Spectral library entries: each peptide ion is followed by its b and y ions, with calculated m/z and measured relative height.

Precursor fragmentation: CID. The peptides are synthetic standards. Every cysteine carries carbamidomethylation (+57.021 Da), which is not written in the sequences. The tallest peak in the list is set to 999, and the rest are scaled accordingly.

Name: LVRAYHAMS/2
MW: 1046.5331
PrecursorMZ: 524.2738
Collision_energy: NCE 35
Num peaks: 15
237.090 40 y2+
308.127 10 y3+
340.147 20 y6++
369.261 20 b3+
370.714 240 b6++
406.232 999 b7++
418.198 10 y7++
440.298 10 b4+
445.186 30 y4+
467.732 20 y8++
471.753 799 b8++
603.361 50 b5+
740.420 130 b6+
811.457 140 b7+
835.388 20 y7+

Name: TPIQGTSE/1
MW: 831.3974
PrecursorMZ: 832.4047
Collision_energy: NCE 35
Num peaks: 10
312.192 110 b3+
336.140 40 y3+
393.162 20 y4+
440.250 719 b4+
497.272 330 b5+
521.220 999 y5+
598.320 490 b6+
634.304 300 y6+
685.352 320 b7+
731.357 180 y7+

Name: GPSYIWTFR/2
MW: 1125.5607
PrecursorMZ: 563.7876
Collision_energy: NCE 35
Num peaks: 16
175.119 20 y1+
242.114 50 b3+
322.187 120 y2+
361.703 30 y5++
405.177 110 b4+
423.235 270 y3+
486.751 30 y7++
518.261 350 b5+
535.277 90 y8++
609.314 999 y4+
704.340 130 b6+
722.398 579 y5+
805.388 40 b7+
885.462 210 y6+
952.456 20 b8+
972.494 220 y7+

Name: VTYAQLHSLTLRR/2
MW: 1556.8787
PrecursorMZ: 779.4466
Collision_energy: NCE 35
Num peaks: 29
331.220 400 y2+
364.187 86 b3+
407.216 342 b7++
435.224 171 b4+
441.767 114 y7++
444.304 228 y3+
450.732 57 b8++
498.309 114 y8++
545.352 257 y4+
562.338 114 y9++
563.282 171 b5+
597.857 342 y10++
614.340 57 b11++
658.436 342 y5+
676.366 200 b6+
679.389 400 y11++
692.391 257 b12++
729.912 542 y12++
745.468 342 y6+
813.425 285 b7+
882.527 342 y7+
900.457 171 b8+
995.611 228 y8+
1013.541 143 b9+
1114.589 114 b10+
1123.669 29 y9+
1227.673 86 b11+
1357.770 57 y11+
1383.774 999 b12+

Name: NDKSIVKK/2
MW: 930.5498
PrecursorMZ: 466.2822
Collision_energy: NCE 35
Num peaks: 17
147.113 333 y1+
230.077 143 b2+
244.184 48 y4++
275.208 238 y2+
351.747 999 y6++
358.172 143 b3+
374.276 143 y3+
393.229 95 b7++
409.261 523 y7++
445.204 238 b4+
487.360 190 y4+
558.288 285 b5+
574.392 904 y5+
657.357 761 b6+
702.487 476 y6+
785.452 714 b7+
817.514 48 y7+

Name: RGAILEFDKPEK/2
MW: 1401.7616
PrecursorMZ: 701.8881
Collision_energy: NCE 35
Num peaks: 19
276.155 20 y2+
285.167 10 b3+
373.208 330 y3+
398.251 20 b4+
501.303 420 y4+
511.335 60 b5+
559.808 20 y9++
564.314 50 b10++
616.330 50 y5+
628.835 80 b11++
640.378 150 b6+
763.398 50 y6+
787.446 80 b7+
892.441 10 y7+
902.473 999 b8+
1030.568 649 b9+
1118.609 110 y9+
1246.668 10 y11+
1256.663 20 b11+

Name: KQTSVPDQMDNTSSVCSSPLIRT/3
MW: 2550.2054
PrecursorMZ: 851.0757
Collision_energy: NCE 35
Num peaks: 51
276.167 140 y2+
358.208 10 b3+
389.251 50 y3+
442.727 10 b8++
445.241 40 b4+
467.245 60 y8++
502.335 20 y4+
508.247 30 b9++
516.779 30 y9++
544.309 490 b5+
560.295 20 y10++
565.761 20 b10++
599.388 519 y5+
603.811 30 y11++
641.362 20 b6+
654.335 40 y12++
673.306 100 b12++
686.420 270 y6+
711.356 30 y13++
716.822 90 b13++
756.389 70 b7+
760.338 80 b14++
768.870 60 y14++
773.452 320 y7+
809.872 320 b15++
834.390 170 y15++
884.447 50 b8+
889.888 150 b16++
898.419 40 y16++
933.482 609 y8+
955.933 20 y17++
976.920 170 b18++
1004.459 999 y18++
1015.488 60 b9+
1025.446 10 b19++
1032.551 140 y9+
1053.993 100 y19++
1081.988 100 b20++
1097.509 40 y20++
1119.583 130 y10+
1130.515 160 b10+
1138.530 480 b21++
1206.615 70 y11+
1212.062 10 y22++
1216.581 40 b22++
1244.558 20 b11+
1307.662 10 y12+
1345.605 30 b12+
1432.637 10 b13+
1519.669 10 b14+
1618.738 20 b15+